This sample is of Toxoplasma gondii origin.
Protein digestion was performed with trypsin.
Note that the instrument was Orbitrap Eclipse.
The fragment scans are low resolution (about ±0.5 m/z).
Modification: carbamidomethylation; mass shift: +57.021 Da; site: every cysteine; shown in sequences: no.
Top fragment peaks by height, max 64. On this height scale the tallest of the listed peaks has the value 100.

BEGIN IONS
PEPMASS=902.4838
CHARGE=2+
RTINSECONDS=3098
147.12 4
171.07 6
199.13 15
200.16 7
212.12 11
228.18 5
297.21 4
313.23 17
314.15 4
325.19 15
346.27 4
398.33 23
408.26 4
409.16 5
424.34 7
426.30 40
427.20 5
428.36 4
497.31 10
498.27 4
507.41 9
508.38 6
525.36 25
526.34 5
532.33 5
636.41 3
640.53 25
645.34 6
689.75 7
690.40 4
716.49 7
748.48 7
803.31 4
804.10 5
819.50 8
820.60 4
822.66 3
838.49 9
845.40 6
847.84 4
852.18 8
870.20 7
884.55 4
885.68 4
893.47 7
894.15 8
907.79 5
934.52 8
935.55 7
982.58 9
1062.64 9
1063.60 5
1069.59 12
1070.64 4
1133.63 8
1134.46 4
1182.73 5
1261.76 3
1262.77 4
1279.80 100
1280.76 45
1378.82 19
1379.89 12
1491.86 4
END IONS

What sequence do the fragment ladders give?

Neutral mass 1802.953 Da (precursor m/z 902.4838, 2+).

Take water plus a proton (19.018) as the start and read the y series from the C-terminus:
y1 147.12: +128.10 = K/Q
y3 346.27: +199.15 = a gap that could be A + K/Q
y 532.33: +186.06 = a gap that could be W, or A + D, or E + G, or S + V
y 645.34: +113.01 = L/I
y 716.49: +71.15 = A
y 845.40: +128.91 = E
y 982.58: +137.18 = H
y 1069.59: +87.01 = S
y 1182.73: +113.14 = L/I
y 1279.80: +97.07 = P
y 1378.82: +99.02 = V
y 1491.86: +113.04 = L/I
The last y ion falls 312.10 short of MH+, which corresponds to maybe R + R

The b ions, taken from the N-terminus, build up from a proton (1.007):
b2 199.13: +198.12 = a gap that could be P + T, or V + V
b3 313.23: +114.10 = N
b4 426.30: +113.07 = L/I
b5 525.36: +99.06 = V
b 822.66: +297.30 = a gap that could be C(+57.02) + H

That gives [198.12]NLVPLSHEAL[186.06][199.15](K/Q); these steps do not settle the rest. Leu and Ile weigh the same, so both are written L.

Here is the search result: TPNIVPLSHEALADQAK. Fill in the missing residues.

TP accounts for the 198.12 gap (calc. 198.100).
AD accounts for the 186.06 gap (calc. 186.064).
QA accounts for the 199.15 gap (calc. 199.096).
Peptide mass: 1802.953 Da (calculated).

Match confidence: 99%
Peaks accounted for: 1279.80 y12, 1280.76 y12 M+1, 426.30 b4, 640.53 y12(2+), 525.36 b5, 398.33 a4, 1378.82 y13, 313.23 b3, 199.13 b2, 1379.89 y13 M+1, 1069.59 y10, 497.31 a5, 982.58 y9, 507.41 b5-H2O, 852.18 y16(2+), 716.49 y7, 845.40 y8, 645.34 y6, 532.33 y5, 427.20 b4 M+1, 1182.73 y11, 409.16 b4-NH3, 526.34 b5 M+1, 346.27 y3, 408.26 b4-H2O, 147.12 y1, 1262.77 y12-NH3, 1491.86 y14, 1261.76 y12-H2O, 822.66 b8